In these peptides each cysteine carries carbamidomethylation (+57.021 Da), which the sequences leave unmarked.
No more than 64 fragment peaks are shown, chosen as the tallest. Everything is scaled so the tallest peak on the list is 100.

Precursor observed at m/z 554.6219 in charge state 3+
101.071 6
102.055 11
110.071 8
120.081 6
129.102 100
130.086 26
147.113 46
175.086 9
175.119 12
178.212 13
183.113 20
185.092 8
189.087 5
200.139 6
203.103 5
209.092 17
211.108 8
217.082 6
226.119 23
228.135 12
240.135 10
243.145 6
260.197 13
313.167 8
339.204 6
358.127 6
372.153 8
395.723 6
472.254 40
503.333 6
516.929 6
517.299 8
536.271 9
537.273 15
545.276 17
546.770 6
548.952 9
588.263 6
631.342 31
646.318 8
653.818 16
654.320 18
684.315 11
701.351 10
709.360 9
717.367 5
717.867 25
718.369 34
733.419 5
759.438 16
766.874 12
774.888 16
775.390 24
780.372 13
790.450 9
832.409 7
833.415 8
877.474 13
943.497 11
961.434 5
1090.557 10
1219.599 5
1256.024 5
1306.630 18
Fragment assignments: 101.07 -> immonium Q; 102.06 -> immonium E; 129.10 -> y1-H2O+; 130.09 -> y1-NH3+; 147.11 -> y1+; 189.09 -> int SE-CO; 200.14 -> a2+; 211.11 -> b2-NH3+; 217.08 -> int SE; 228.14 -> b2+; 243.15 -> int NK; 260.20 -> y2+; 339.20 -> b3-NH3+; 372.15 -> int NEQ; 472.25 -> y7-H2O++; 516.93 -> y12+++; 517.30 -> y4+; 537.27 -> y8-NH3++; 548.95 -> precursor-NH3+++; 631.34 -> y5+; 653.82 -> y10++; 654.32 -> y10++ iso1; 684.32 -> b6-NH3+; 701.35 -> b6+; 717.87 -> y11++; 718.37 -> y11++ iso1; 759.44 -> y6+; 774.89 -> y12++; 775.39 -> y12++ iso1; 943.50 -> y7-H2O+; 1090.56 -> y8+; 1219.60 -> y9+; 1306.63 -> y10+
Potential peptides:
* LNKSEEW[+15.9949]KNEQIK 0.99
Chemical formula: C72H116N20O25
Precursor mass error: +1.1 ppm
Precursor neutral mass: 1660.844 Da
Order not shown by the fragments: E10-Q11

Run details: Sample: Borreliella burgdorferi. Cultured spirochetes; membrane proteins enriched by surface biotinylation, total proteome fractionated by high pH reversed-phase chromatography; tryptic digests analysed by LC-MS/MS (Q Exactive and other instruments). Sample details: run type: fraction series; strain: B31-5A4; extract: total proteome, high pH reversed-phase fractionation; fraction: fraction 8.